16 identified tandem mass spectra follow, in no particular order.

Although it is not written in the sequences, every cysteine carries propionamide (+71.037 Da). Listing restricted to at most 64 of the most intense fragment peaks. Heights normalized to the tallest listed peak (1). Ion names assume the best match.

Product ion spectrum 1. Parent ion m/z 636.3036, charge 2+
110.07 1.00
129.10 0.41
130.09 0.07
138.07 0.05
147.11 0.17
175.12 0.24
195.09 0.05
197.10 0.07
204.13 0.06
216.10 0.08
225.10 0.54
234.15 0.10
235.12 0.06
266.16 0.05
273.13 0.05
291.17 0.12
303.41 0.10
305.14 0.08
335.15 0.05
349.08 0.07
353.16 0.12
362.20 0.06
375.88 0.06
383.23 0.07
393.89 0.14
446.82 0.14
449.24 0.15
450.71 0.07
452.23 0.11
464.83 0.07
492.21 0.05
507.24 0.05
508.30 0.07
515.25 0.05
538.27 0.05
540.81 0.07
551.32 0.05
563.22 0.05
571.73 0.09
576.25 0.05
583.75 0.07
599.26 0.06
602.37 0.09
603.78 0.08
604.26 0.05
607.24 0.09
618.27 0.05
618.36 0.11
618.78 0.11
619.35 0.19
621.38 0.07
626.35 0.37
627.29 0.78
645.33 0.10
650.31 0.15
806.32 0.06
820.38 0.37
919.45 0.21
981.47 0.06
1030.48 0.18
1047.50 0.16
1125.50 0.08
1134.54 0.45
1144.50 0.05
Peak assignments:
147.11,y1 +K
234.15,y2 +S
291.17,y3 +G
362.20,y4 +A
449.24,y5 +S
820.38,y9
919.45,y10 +V
1047.50,y11 +Q
1134.54,y12 +S
225.10,b2 +HS
353.16,b3 +Q
452.23,b4 +V
1125.50,b12
129.10,y1-H2O
130.09,y1-NH3
618.27,y7-NH3
1030.48,y11-NH3
515.25,y11-H2O²⁺
335.15,b3-H2O
492.21,b5-NH3
197.10,a2
627.29,precursor-H2O²⁺
216.10,internal SQ
110.07,imm. H
ID: HSQVGQGESAGSK
Posterior probability: 99%
Theoretical neutral mass: 1270.5902 Da; Measured neutral mass: 1270.593 Da

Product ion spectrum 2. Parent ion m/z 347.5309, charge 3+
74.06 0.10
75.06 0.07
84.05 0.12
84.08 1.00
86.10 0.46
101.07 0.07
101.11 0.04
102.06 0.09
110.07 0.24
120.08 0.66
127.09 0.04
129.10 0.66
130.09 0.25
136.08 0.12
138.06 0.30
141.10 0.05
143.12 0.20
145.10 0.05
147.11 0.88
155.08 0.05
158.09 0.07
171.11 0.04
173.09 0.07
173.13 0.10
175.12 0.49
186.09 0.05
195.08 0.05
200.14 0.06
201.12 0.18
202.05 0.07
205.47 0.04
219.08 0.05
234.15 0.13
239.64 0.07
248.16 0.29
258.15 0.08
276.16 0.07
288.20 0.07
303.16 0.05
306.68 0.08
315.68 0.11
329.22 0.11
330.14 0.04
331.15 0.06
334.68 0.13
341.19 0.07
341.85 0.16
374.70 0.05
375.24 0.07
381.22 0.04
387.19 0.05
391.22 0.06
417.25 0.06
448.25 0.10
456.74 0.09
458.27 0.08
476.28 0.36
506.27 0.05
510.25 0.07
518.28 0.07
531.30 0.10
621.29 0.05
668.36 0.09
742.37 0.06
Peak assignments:
147.11,y1 +K
74.06,y1²⁺
276.16,y2 +E
518.28,y4 +LE
742.37,y6 +SH
456.74,y8²⁺ +GI
129.10,y1-H2O
130.09,y1-NH3
258.15,y2-H2O
387.19,y3-H2O
141.10,b3-H2O²⁺
506.27,b5-NH3
374.70,b7-NH3²⁺
101.11,a1
341.85,precursor-NH3³⁺
84.05,imm. E-H2O
84.08,imm. K-NH3
86.10,imm. L/I
102.06,imm. E
110.07,imm. H
ID: KGISHLEEK
Posterior probability: 99%
Theoretical neutral mass: 1039.5662 Da; Measured neutral mass: 1039.571 Da

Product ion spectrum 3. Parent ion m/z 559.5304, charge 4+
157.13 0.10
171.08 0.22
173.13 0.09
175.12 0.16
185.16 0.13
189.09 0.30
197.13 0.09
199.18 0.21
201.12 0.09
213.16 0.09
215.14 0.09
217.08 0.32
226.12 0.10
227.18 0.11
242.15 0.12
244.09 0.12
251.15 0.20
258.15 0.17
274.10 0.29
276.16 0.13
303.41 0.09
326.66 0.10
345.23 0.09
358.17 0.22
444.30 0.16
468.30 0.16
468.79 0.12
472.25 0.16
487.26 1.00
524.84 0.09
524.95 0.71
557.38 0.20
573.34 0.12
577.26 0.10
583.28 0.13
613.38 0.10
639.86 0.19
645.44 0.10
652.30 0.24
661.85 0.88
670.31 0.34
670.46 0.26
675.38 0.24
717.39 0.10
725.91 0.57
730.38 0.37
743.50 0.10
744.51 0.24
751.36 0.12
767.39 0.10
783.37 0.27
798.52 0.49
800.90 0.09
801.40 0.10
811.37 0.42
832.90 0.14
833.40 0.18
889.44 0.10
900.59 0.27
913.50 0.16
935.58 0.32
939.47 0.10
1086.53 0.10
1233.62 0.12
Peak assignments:
276.16,y2 +EK
577.26,y4 +WD
811.37,y6 +PH
939.47,y7 +K
1086.53,y8 +F
1233.62,y9 +F
783.37,y12²⁺ +NAM(ox)
832.90,y13²⁺ +V
889.44,y14²⁺ +L
217.08,b2 +TD
274.10,b3 +G
258.15,y2-H2O
751.36,y12-CH4SO²⁺
800.90,y13-CH4SO²⁺
767.39,b8-NH3
189.09,a2
801.40,y13-CH4SO²⁺+i
833.40,y13²⁺+i
ID: TDGALLVNAM(ox)FFKPHWDEK
Posterior probability: 99%
Theoretical neutral mass: 2234.0830 Da; Measured neutral mass: 2234.092 Da

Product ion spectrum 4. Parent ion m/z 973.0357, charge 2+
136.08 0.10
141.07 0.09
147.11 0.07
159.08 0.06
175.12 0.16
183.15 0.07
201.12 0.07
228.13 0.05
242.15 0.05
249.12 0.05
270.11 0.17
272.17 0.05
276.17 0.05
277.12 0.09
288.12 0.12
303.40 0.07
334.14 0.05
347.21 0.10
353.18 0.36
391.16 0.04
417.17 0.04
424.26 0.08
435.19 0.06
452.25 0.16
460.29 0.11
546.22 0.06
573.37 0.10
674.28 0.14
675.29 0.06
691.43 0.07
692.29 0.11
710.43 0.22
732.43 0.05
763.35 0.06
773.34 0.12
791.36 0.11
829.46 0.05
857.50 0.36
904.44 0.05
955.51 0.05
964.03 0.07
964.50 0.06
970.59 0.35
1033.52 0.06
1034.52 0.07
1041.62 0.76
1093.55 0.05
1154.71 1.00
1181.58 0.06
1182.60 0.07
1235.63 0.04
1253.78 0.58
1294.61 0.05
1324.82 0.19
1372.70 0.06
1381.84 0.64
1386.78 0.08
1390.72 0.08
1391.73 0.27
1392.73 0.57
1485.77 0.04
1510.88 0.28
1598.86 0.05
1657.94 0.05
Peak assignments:
175.12,y1 +R
276.17,y2 +T
347.21,y3 +A
460.29,y4 +L
573.37,y5 +L
710.43,y6 +H
857.50,y7 +F
970.59,y8 +L
1041.62,y9 +A
1154.71,y10 +I
1253.78,y11 +V
1324.82,y12 +A
1381.84,y13 +G
691.43,y13²⁺
1510.88,y14 +E
1657.94,y15 +F
829.46,y15²⁺
159.08,b2 +GT
288.12,b3 +E
435.19,b4 +F
692.29,b7 +EGA
791.36,b8 +V
904.44,b9 +I
1235.63,b12 +ALF
1372.70,b13 +H
1485.77,b14 +L
1598.86,b15 +L
141.07,b2-H2O
270.11,b3-H2O
417.17,b4-H2O
546.22,b5-H2O
674.28,b7-H2O
773.34,b8-H2O
964.03,precursor-H2O²⁺
228.13,internal GAV
249.12,internal EF-CO
277.12,internal EF
334.14,internal FEG
ID: GTEFEGAVIALFHLLATR
Posterior probability: 99%
Theoretical neutral mass: 1944.0469 Da; Measured neutral mass: 1944.057 Da

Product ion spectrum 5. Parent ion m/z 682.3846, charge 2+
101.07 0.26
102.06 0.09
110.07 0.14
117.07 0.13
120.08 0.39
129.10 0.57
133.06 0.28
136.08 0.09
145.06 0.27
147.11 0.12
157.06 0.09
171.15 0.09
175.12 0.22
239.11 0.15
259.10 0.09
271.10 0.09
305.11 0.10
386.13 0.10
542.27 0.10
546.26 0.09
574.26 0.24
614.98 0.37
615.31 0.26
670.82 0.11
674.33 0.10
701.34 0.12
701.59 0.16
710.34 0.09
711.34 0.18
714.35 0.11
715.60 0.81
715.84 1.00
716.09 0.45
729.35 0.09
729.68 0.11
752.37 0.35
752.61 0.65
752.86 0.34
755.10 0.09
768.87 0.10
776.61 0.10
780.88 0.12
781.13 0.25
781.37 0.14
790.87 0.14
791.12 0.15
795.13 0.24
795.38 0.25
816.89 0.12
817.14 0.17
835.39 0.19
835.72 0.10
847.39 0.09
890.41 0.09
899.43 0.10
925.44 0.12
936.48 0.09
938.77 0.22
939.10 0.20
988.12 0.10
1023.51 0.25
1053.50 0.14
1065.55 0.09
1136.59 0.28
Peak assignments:
175.12,y1 +R
936.48,y8
1023.51,y9 +S
1136.59,y10 +I
102.06,imm. E
136.08,imm. Y
ID: KVISYLEGEAVR
Posterior probability: 90%
Theoretical neutral mass: 1362.7507 Da; Measured neutral mass: 1362.755 Da

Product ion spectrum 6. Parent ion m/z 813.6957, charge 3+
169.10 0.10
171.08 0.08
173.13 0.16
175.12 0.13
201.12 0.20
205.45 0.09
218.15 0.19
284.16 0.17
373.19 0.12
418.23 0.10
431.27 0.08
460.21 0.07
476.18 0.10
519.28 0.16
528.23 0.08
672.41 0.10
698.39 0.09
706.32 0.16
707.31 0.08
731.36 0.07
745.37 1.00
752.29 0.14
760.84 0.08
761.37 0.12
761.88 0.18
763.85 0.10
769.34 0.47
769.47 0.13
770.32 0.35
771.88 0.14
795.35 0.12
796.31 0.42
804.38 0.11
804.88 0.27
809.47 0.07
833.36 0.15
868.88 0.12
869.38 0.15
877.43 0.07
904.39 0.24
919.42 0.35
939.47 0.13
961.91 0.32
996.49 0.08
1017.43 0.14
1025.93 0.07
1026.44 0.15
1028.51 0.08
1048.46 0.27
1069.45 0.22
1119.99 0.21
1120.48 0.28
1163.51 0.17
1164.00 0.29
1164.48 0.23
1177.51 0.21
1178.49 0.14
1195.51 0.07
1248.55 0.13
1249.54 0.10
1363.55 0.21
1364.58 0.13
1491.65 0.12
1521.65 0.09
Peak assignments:
218.15,y2 +AK
418.23,y4 +AE
519.28,y5 +T
745.37,y7 +PE
373.19,y7²⁺
919.42,y8 +C
460.21,y8²⁺
1048.46,y9 +E
1177.51,y10 +E
1248.55,y11 +A
1363.55,y12 +D
1491.65,y13 +K
833.36,y14²⁺ +C
868.88,y15²⁺ +A
904.39,y16²⁺ +A
961.91,y17²⁺ +D
1025.93,y18²⁺ +Q
1069.45,y19²⁺ +S
1119.99,y20²⁺ +T
1163.51,y21²⁺ +S
201.12,b2 +LS
760.84,b14²⁺
1017.43,y18-NH3²⁺
284.16,b3-H2O
173.13,a2
528.23,internal PETAE
869.38,y15²⁺+i
1026.44,y18²⁺+i
ID: LSTSQDAACKDAEECPETAEAK
Posterior probability: 99%
Theoretical neutral mass: 2438.0577 Da; Measured neutral mass: 2438.065 Da

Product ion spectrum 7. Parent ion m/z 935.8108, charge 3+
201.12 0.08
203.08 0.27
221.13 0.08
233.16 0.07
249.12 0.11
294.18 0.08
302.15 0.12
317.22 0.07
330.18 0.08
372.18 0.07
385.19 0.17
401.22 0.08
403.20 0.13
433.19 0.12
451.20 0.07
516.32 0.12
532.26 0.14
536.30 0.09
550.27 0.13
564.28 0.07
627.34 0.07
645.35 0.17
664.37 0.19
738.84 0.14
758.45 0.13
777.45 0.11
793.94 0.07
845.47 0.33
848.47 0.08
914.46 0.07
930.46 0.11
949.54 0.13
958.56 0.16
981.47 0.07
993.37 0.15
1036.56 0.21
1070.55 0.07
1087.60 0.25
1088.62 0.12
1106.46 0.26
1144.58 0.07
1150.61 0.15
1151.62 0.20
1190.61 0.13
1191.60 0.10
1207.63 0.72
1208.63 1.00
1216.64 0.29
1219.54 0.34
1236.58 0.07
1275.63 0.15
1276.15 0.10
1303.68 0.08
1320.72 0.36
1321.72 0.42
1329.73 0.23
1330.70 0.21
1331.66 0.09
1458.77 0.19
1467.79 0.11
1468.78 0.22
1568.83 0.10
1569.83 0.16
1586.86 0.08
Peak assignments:
317.22,y3 +GIK
516.32,y5 +AQ
645.35,y6 +E
758.45,y7 +L
845.47,y8 +S
958.56,y9 +L
1087.60,y10 +E
1216.64,y11 +E
1329.73,y12 +L
1458.77,y13 +E
1586.86,y14 +K
793.94,y14²⁺
372.18,b3 +KQD
993.37,b8
1106.46,b9 +I
1219.54,b10 +L
738.84,b12²⁺ +KE
627.34,y6-H2O
1070.55,y10-NH3
1568.83,y14-H2O
1569.83,y14-NH3
1208.63,y21-H2O²⁺
1236.58,b21-NH3²⁺
201.12,internal LS
ID: KQDFDEDDILKELEELSLEAQGIK
Posterior probability: 99%
Theoretical neutral mass: 2804.3967 Da; Measured neutral mass: 2804.411 Da

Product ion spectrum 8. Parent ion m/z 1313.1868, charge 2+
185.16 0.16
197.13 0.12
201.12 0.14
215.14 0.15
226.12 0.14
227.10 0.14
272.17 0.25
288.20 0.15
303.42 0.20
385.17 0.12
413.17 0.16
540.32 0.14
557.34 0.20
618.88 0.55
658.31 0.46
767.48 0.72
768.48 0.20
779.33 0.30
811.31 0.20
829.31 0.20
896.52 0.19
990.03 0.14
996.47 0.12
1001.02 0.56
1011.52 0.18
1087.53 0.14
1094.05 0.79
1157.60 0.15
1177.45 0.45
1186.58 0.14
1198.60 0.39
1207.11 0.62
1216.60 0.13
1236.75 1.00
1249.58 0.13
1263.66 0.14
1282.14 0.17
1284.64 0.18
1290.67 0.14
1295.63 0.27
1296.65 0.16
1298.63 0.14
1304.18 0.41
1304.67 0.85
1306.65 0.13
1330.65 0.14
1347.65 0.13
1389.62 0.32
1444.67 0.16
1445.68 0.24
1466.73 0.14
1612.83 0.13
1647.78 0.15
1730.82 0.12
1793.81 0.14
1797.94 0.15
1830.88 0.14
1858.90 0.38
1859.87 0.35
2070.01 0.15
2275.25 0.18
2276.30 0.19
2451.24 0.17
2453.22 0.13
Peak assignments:
288.20,y2 +LR
557.34,y5 +PAT
767.48,y7 +PL
896.52,y8 +E
1236.75,y11 +ALR
618.88,y11²⁺
1001.02,y17²⁺
1094.05,y19²⁺ +GE
1207.11,y21²⁺ +PE
996.47,b9
1389.62,b12 +FMD
1858.90,b16
2451.24,b22
540.32,y5-NH3
1612.83,y14-NH3
1797.94,y16-NH3
1198.60,y21-NH3²⁺
185.16,a2
1830.88,a16
1304.18,precursor-H2O²⁺
1304.67,precursor-NH3²⁺
197.13,internal VP
215.14,internal TL
227.10,internal PE
413.17,internal PEGE
ID: IVPEGEWGQFMDALREPLPATLR
Posterior probability: 90%
Theoretical neutral mass: 2624.3421 Da; Measured neutral mass: 2624.359 Da

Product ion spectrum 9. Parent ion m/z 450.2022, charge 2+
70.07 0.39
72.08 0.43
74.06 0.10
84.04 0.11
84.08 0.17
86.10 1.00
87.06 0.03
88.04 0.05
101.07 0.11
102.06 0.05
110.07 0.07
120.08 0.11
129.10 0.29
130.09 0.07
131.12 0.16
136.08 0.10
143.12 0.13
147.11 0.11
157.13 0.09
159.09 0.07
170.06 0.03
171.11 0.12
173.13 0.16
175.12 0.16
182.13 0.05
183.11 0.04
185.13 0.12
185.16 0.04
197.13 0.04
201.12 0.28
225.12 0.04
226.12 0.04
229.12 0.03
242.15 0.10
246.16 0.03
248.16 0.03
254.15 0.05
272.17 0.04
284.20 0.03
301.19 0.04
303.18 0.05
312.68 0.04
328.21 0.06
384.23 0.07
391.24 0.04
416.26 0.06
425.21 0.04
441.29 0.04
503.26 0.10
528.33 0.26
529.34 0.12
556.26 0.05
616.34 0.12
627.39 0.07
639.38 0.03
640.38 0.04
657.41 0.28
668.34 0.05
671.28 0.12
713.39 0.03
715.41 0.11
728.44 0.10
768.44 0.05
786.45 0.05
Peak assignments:
175.12,y1 +R
425.21,y3 +YS
556.26,y4 +M
671.28,y5 +D
229.12,b2 +DL
88.04,a1
201.12,a2
86.10,imm. L/I
136.08,imm. Y
ID: DLDMYSR
Posterior probability: 90%
Theoretical neutral mass: 898.3855 Da; Measured neutral mass: 898.390 Da

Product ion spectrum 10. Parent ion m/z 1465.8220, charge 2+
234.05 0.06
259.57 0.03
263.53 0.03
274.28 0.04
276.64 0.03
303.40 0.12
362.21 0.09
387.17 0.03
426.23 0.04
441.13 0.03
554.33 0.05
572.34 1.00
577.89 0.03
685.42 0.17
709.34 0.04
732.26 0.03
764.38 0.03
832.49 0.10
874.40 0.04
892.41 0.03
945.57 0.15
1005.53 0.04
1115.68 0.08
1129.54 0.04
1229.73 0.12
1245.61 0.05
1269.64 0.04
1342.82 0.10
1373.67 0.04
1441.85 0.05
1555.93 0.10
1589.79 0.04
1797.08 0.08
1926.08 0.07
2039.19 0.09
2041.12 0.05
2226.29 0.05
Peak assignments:
362.21,y3 +SQK
572.34,y5 +PL
685.42,y6 +I
832.49,y7 +F
945.57,y8 +L
1115.68,y10 +GI
1229.73,y11 +N
1342.82,y12 +I
1441.85,y13 +V
1555.93,y14 +N
1797.08,y16 +QL
1926.08,y17 +E
2039.19,y18 +L
892.41,b9
554.33,y5-H2O
874.40,b9-H2O
387.17,internal APSM
426.23,internal PLSQ
ID: FTAPSMASVLEQLNVINGILFIPLSQK
Posterior probability: 90%
Theoretical neutral mass: 2929.5987 Da; Measured neutral mass: 2929.629 Da

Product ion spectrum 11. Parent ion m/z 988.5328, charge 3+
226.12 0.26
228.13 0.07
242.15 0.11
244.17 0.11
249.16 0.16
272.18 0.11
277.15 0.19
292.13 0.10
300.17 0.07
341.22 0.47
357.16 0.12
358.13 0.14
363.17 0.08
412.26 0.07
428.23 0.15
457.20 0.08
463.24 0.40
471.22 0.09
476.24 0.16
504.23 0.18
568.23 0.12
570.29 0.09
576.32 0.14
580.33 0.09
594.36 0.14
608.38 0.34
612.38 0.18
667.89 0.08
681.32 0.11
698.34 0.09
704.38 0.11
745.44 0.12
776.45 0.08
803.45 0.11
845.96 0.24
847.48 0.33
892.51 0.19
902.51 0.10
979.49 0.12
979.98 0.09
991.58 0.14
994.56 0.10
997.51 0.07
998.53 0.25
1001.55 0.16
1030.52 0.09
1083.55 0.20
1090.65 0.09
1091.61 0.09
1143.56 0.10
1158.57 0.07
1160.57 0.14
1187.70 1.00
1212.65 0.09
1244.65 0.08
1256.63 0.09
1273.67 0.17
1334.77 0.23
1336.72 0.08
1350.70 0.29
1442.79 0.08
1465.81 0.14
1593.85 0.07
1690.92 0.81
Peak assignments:
244.17,y2 +PK
341.22,y3 +P
412.26,y4 +A
608.38,y6 +PV
745.44,y7 +H
892.51,y8 +F
991.58,y9 +V
1090.65,y10 +V
1187.70,y11 +P
594.36,y11²⁺
1334.77,y12 +F
667.89,y12²⁺
1465.81,y13 +M
1593.85,y15 +GA
1690.92,y16 +P
845.96,y16²⁺
902.51,y17²⁺ +L
277.15,b2 +LY
463.24,b3 +W
576.32,b4 +L
704.38,b5 +Q
803.45,b6 +V
1160.57,b9 +DNQ
1273.67,b10 +L
1143.56,b9-NH3
1256.63,b10-NH3
249.16,a2
226.12,internal PGA
228.13,internal QV
242.15,internal LQ
272.18,internal WL-CO
300.17,internal WL
357.16,internal PGAM
428.23,internal WLQ
457.20,internal QVDN
471.22,internal DNQL
580.33,internal PVVFH
ID: LYWLQVDNQLPGAMFPVVFHPVAPPK
Posterior probability: 99%
Theoretical neutral mass: 2962.5568 Da; Measured neutral mass: 2962.577 Da

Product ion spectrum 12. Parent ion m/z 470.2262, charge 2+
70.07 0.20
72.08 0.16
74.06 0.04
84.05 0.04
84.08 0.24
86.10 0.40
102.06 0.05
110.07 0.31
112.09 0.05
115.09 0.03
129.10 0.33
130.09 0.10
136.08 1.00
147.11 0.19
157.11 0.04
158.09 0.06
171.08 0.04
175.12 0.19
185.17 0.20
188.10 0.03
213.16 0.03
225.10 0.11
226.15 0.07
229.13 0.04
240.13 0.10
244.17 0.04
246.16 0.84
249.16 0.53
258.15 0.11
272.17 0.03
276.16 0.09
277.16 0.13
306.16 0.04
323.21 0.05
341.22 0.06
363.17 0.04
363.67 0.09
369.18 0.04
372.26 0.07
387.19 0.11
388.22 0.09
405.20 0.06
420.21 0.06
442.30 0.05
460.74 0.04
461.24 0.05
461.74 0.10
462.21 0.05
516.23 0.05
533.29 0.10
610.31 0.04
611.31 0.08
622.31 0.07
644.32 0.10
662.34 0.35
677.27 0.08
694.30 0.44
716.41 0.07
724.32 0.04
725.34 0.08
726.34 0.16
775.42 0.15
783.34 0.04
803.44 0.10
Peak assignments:
175.12,y1 +R
246.16,y2 +A
783.34,y6
694.30,b5
157.11,y1-H2O
158.09,y1-NH3
229.13,y2-NH3
677.27,b5-NH3
84.05,imm. Q-NH3
112.09,imm. R-NH3
136.08,imm. Y
ID: RMYQDAR
Posterior probability: 95%
Theoretical neutral mass: 938.4392 Da; Measured neutral mass: 938.438 Da

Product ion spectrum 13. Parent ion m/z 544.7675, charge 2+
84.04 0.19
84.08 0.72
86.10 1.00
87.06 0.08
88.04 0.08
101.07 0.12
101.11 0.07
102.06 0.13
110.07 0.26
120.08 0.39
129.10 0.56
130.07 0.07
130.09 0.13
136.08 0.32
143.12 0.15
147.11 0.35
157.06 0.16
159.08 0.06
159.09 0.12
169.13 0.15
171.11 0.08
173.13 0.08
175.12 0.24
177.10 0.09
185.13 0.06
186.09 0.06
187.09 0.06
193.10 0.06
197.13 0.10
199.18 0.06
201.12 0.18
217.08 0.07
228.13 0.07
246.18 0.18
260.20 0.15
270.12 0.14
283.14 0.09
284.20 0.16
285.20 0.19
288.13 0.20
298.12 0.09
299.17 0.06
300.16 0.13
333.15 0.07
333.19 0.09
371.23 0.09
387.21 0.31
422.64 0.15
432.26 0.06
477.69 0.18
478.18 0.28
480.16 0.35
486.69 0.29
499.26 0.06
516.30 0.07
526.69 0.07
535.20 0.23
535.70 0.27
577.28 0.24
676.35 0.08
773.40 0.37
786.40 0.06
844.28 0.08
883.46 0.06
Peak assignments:
147.11,y1 +K
577.28,y5
676.35,y6 +V
773.40,y7 +P
387.21,y7²⁺
129.10,y1-H2O
130.09,y1-NH3
298.12,b2-H2O
102.06,a1
288.13,a2
84.04,imm. E-H2O
84.08,imm. K-NH3
101.11,imm. K
159.09,imm. W
ID: EWPVTEAEK
Posterior probability: 98%
Theoretical neutral mass: 1087.5186 Da; Measured neutral mass: 1087.520 Da

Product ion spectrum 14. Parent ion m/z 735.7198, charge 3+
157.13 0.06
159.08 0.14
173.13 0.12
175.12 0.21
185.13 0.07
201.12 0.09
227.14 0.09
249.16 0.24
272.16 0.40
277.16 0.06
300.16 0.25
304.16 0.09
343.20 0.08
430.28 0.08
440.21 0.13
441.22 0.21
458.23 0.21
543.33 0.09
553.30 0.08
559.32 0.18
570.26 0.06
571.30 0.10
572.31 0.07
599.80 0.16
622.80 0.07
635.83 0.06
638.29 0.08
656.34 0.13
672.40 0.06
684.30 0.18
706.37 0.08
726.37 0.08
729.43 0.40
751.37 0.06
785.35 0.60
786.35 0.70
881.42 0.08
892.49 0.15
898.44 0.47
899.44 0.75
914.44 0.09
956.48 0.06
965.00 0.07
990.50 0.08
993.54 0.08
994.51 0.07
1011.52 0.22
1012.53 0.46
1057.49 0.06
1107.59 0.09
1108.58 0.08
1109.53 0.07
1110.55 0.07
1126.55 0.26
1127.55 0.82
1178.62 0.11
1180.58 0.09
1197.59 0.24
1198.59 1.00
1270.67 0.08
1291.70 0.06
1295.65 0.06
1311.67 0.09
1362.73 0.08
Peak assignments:
175.12,y1 +R
430.28,y4 +AAL
559.32,y5 +E
672.40,y6 +I
729.43,y7 +G
892.49,y8 +Y
993.54,y9 +T
1178.62,y11 +AN
1291.70,y12 +I
1362.73,y13 +A
965.00,y18²⁺
277.16,b2 +LY
914.44,b8
956.48,y18-NH3²⁺
1295.65,b12-H2O
249.16,a2
ID: LYSNDIHAIANTYGIEAALR
Posterior probability: 99%
Theoretical neutral mass: 2204.1226 Da; Measured neutral mass: 2204.138 Da

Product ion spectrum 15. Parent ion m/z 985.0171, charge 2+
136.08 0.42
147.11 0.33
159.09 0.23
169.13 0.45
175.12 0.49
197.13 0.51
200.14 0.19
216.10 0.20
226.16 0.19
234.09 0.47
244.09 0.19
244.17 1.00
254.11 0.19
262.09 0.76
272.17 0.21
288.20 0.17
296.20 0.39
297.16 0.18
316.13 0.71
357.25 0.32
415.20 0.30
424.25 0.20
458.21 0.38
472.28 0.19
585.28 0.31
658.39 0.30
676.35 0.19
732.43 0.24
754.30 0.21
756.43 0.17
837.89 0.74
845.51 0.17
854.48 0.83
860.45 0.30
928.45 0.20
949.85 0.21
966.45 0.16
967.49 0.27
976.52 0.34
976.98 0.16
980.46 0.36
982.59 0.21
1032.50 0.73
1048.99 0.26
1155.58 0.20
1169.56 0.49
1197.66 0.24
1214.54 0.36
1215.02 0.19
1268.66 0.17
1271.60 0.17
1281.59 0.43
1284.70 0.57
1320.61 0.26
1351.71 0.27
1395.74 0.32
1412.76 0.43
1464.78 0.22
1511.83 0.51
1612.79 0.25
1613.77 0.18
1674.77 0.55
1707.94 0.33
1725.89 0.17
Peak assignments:
147.11,y1 +K
244.17,y2 +P
357.25,y3 +L
472.28,y4 +D
732.43,y6 +FL
845.51,y7 +L
982.59,y8 +H
1197.66,y10 +SQ
1284.70,y11 +S
1412.76,y12 +Q
1511.83,y13 +V
756.43,y13²⁺
1707.94,y15 +PV
854.48,y15²⁺
262.09,b2 +SC
458.21,b4 +PV
1612.79,b14
1725.89,b15 +L
226.16,y2-H2O
1395.74,y12-NH3
234.09,a2
976.52,precursor-NH3²⁺
296.20,internal PVV
424.25,internal PVVQ
ID: SCPVVQSSQHLFLDLPK
Posterior probability: 99%
Theoretical neutral mass: 1968.0139 Da; Measured neutral mass: 1968.020 Da

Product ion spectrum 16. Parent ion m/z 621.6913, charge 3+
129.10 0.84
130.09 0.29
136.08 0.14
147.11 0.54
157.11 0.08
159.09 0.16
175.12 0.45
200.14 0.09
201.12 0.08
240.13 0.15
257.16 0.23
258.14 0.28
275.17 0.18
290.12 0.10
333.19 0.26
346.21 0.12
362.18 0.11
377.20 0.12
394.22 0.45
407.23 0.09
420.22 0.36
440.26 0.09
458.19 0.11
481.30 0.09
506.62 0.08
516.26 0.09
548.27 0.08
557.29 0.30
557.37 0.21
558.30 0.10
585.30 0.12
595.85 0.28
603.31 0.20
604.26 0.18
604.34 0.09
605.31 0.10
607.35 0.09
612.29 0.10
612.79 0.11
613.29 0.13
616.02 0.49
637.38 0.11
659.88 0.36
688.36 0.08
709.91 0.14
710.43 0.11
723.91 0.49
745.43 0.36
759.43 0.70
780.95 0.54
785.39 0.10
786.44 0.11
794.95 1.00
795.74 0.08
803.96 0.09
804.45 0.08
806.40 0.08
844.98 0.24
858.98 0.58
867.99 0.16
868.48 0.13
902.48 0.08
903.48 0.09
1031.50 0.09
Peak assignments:
147.11,y1 +K
275.17,y2 +Q
346.21,y3 +A
804.45,y14²⁺
481.30,b8²⁺
595.85,b10²⁺ +TQ
659.88,b11²⁺ +Q
723.91,b12²⁺ +Q
759.43,b13²⁺ +A
794.95,b14²⁺ +A
858.98,b15²⁺ +Q
129.10,y1-H2O
130.09,y1-NH3
257.16,y2-H2O
258.14,y2-NH3
844.98,y15-H2O²⁺
637.38,b5-NH3
786.44,b14-NH3²⁺
616.02,precursor-NH3³⁺
ID: RVIERPPLTQQQAAQK
Posterior probability: 99%
Theoretical neutral mass: 1862.0486 Da; Measured neutral mass: 1862.052 Da

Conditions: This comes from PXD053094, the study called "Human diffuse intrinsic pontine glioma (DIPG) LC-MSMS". Species: Homo sapiens. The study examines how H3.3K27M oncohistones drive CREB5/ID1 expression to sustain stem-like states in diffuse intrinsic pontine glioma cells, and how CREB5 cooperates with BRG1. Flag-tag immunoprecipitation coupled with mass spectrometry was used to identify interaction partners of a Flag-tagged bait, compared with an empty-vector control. Experimental condition: material: anti-Flag immunoprecipitate from whole-cell lysate; extract: Flag affinity pull-down, SDS-PAGE gel bands. The peptides result from digestion with trypsin. Fragmentation by HCD; spectra measured on Q Exactive HF.